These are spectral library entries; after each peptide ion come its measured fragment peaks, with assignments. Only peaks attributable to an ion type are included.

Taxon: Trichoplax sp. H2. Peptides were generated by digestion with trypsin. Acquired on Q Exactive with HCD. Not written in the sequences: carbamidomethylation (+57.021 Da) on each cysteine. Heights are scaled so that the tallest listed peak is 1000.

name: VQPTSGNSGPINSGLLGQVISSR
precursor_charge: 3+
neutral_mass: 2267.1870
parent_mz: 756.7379
[173.129,59] internal IS-CO
[175.119,250] y1
[201.123,115] internal IS
[211.108,121] b2-NH3
[228.135,603] b2
[349.182,359] y3
[457.205,94] internal PTSGN
[462.265,361] y4
[561.334,248] y5
[689.390,116] y6
[746.415,1000] y7
[859.498,305] y8
[1029.602,80] y10
[1230.663,105] y12
P(correct): 99%